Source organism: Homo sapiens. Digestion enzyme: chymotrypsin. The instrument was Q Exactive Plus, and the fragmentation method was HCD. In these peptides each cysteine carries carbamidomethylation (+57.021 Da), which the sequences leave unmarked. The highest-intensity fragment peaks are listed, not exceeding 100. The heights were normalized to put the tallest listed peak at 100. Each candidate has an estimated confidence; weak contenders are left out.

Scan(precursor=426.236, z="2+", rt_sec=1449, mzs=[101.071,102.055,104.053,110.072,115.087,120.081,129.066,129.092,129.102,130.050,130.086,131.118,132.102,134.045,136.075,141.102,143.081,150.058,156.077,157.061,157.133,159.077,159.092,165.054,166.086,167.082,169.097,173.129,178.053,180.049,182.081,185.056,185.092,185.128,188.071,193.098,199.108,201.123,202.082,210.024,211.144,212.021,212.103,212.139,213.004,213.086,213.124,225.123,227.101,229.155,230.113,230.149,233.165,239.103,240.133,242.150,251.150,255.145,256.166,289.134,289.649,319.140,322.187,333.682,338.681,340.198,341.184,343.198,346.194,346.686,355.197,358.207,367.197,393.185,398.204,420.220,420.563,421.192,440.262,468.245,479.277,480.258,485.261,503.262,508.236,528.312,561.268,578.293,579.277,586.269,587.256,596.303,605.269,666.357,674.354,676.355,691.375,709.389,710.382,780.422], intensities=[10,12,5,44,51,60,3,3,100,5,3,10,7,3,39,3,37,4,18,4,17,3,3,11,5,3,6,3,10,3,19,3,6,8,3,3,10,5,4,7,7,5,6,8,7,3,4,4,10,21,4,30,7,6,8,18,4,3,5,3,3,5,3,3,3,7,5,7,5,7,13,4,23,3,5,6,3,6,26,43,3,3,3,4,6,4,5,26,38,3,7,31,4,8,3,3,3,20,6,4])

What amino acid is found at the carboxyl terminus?
Tyrosine, i.e. Y.

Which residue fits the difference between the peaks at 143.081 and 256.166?
The distance between the peaks is 113.085, which fits the residue mass of leucine or isoleucine (L/I), 113.084.

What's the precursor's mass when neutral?
850.457 Da, i.e. (m/z − 1.00728) × 2.

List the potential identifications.
AALQTKGY
Certainty: confident

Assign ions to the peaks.
182.08 = y1, 239.10 = y2, 367.20 = y3, 468.25 = y4, 596.30 = y5, 709.39 = y6, 355.20 = y6(2+), 780.42 = y7, 143.08 = b2, 256.17 = b3, 578.29 = y5-18, 579.28 = y5-17, 289.65 = y5-18(2+), 691.38 = y6-18, 346.19 = y6-18(2+), 346.69 = y6-17(2+), 115.09 = a2, 340.20 = internal QTK-18, 343.20 = internal LQT, 358.21 = internal QTK, 101.07 = immonium Q, 136.08 = immonium Y

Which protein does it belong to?
Josephin-1 (JOSD1, Q15040), residues 89 to 96.

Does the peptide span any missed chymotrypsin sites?
Number missed: 1, directly after L3.

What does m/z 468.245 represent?
Identity of m/z 468.245: y4 - the last 4 residues (TKGY), charge 1+.